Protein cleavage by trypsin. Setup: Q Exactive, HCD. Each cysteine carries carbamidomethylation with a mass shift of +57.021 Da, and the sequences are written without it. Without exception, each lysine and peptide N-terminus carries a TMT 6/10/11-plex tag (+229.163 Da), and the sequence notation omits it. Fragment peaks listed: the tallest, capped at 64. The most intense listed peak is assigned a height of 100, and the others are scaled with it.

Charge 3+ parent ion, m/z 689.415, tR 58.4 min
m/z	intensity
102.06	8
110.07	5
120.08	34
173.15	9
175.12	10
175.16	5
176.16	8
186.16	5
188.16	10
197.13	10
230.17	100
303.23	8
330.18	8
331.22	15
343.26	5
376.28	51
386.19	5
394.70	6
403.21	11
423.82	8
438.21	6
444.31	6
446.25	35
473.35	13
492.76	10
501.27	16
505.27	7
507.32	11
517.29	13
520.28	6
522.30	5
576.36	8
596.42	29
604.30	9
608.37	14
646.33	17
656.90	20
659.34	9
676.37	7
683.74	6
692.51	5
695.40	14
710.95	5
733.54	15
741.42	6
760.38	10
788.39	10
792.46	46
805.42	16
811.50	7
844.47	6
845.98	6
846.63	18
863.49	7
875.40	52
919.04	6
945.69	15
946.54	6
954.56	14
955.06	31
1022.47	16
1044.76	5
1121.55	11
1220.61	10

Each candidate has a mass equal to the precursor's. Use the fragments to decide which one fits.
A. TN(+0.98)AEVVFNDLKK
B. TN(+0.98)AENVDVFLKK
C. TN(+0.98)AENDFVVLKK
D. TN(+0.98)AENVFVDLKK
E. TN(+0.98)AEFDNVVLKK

TN(+0.98)AENDFVVLKK, listed as C. Matched b and y ions by option: 12 for A, 12 for B, 19 for C, 12 for D and 16 for E.

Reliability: confident
What each peak is: 376.28 = y1 +K | 733.54 = y2 +K | 846.63 = y3 +L | 423.82 = y3(2+) | 945.69 = y4 +V | 473.35 = y4(2+) | 1044.76 = y5 +V | 596.42 = y6(2+) +F | 710.95 = y8(2+) +ND | 331.22 = b1 +T | 446.25 = b2 +N(+0.98) | 517.29 = b3 +A | 646.33 = b4 +E | 760.38 = b5 +N | 875.40 = b6 +D | 1022.47 = b7 +F | 1121.55 = b8 +V | 1220.61 = b9 +V | 845.98 = b11(2+) +LK | 303.23 = a1 | 683.74 = precursor-NH3(3+) | 102.06 = imm(E) | 120.08 = imm(F) | 230.17 = tag ion